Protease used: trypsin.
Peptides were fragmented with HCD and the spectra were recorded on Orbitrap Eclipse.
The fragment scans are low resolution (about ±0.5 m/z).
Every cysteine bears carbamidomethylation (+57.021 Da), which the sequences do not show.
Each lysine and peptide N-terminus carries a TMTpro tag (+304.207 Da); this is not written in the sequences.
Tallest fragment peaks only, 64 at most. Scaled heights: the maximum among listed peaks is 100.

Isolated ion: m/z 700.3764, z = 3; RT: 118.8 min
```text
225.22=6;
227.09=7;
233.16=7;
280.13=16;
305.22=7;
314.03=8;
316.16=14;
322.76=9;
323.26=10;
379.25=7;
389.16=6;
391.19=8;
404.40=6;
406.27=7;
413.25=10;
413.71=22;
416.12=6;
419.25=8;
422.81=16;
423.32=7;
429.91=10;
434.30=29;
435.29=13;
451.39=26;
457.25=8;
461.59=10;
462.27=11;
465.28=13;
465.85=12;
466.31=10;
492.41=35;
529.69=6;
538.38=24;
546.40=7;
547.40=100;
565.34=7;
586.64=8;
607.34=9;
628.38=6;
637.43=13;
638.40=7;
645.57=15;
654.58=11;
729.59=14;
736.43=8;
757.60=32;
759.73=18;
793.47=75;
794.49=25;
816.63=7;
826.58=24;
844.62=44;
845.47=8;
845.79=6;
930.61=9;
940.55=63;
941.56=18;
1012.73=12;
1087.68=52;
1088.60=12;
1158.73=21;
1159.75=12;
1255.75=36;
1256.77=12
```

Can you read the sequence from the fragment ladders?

Precursor (3+) at m/z 700.3764: neutral mass 2098.107 Da.

y fragments, read from the C-terminus, starting with one water and one proton (19.018):
y(n) 492.41: +473.39 = an unread stretch
y(n) 607.34: +114.93 = D
y(n) 736.43: +129.09 = E
y(n) 793.47: +57.04 = G
y(n) 940.55: +147.08 = F
y(n) 1087.68: +147.13 = F
y(n) 1158.73: +71.05 = A
y(n) 1255.75: +97.02 = P
What remains between the final y ion and the whole peptide (MH+)? 843.36 = an unread stretch

b ions: N-terminus first, starting mass one proton (1.007):
b1 434.30: +433.29 = E with the terminal +304.21
b2 547.40: +113.10 = L/I
b4 757.60: +210.20 = a gap that could be L/I + P
b5 844.62: +87.02 = S
b7 1012.73: +168.11 = a gap that could be A + P

Reading, N- to C-terminus: EL[210.20 Da]SPAFFGED[473.39 Da] (unresolved stretches are given as masses). I and L are not distinguished.

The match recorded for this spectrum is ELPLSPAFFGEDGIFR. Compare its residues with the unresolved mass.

PL accounts for the 210.20 gap (calc. 210.137).
GIFR accounts for the 473.39 gap (calc. 473.275).
The whole peptide comes to 2098.106 Da, against 2098.107 measured.

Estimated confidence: 99%
Explained peaks:
m/z 305.22: y2-NH3
m/z 322.76: b3^2
m/z 406.27: a1
m/z 422.81: b5^2
m/z 434.30: b1
m/z 492.41: y4
m/z 547.40: b2
m/z 607.34: y5
m/z 628.38: y11^2
m/z 729.59: a4
m/z 736.43: y6
m/z 757.60: b4
m/z 793.47: y7
m/z 794.49: y7 iso1
m/z 816.63: a5
m/z 826.58: b5-H2O
m/z 844.62: b5
m/z 845.47: b5 iso1
m/z 940.55: y8
m/z 1012.73: b7
m/z 1087.68: y9
m/z 1088.60: y9 iso1
m/z 1158.73: y10
m/z 1255.75: y11
m/z 1256.77: y11 iso1